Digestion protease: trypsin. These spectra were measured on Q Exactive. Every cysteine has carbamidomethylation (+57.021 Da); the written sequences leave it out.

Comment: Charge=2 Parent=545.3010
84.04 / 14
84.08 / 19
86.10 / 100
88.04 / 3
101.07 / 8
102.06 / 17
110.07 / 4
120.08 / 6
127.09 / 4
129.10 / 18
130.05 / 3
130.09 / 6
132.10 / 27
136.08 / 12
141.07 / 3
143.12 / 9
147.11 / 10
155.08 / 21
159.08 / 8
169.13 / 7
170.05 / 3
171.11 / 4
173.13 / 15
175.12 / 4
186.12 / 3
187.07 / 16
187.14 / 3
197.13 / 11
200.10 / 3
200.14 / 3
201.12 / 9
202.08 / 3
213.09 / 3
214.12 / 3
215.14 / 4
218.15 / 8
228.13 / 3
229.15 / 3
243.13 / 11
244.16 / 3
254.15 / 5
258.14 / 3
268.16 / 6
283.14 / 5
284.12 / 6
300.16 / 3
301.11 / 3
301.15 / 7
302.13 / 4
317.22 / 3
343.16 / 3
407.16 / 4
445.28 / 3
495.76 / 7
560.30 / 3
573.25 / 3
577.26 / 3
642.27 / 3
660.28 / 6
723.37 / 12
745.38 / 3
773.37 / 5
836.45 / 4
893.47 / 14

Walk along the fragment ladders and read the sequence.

The 2+ precursor at m/z 545.3010 corresponds to a neutral mass of 1088.587 Da.

y ladder, read from the C-terminal end, beginning with water plus a proton (19.018):
y1 147.11: +128.09 = K
y2 218.15: +71.04 = A
y3 317.22: +99.07 = V
y4 445.28: +128.06 = Q
y5 560.30: +115.02 = D
y6 723.37: +163.07 = Y
y7 836.45: +113.08 = L/I
y8 893.47: +57.02 = G
MH+ minus the last y ion: 196.12 = tentatively P + V, order unknown

The b ions, taken from the N-terminus, build up from a proton (1.007):
b2 197.13: +196.12 = tentatively P + V, order unknown
b3 254.15: +57.02 = G
b 773.37: +519.22 = residues left unassigned
From: last b ion; to: whole peptide (MH+ - H2O); difference: 298.21 = residues left unassigned

What the steps support is <196.12>GLYDQVAK; they leave the rest open. Leu and Ile weigh the same, so both are written L.

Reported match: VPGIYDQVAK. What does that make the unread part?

- VP: calculated 196.121, observed 196.12
Calculated mass 1088.587 Da; observed 1088.587 Da.

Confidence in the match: 0.99
Identified fragments:
* 84.04 = Imm-Q-NH3
* 84.08 = Imm-K-NH3
* 86.10 = Imm-L/I
* 88.04 = Imm-D
* 101.07 = Imm-Q
* 127.09 = int(PG-CO)
* 129.10 = y_1-H2O
* 130.09 = y_1-NH3
* 136.08 = Imm-Y
* 143.12 = int(GI-CO)
* 147.11 = y_1
* 155.08 = int(PG)
* 169.13 = a_2
* 171.11 = int(GI)
* 197.13 = b_2
* 200.14 = y_2-H2O
* 201.12 = y_2-NH3
* 218.15 = y_2
* 228.13 = int(QV)
* 254.15 = b_3
* 268.16 = int(PGI)
* 317.22 = y_3
* 343.16 = int(DQV)
* 407.16 = int(YDQ)
* 445.28 = y_4
* 495.76 = y_9(2+)
* 560.30 = y_5
* 723.37 = y_6
* 773.37 = b_7
* 836.45 = y_7
* 893.47 = y_8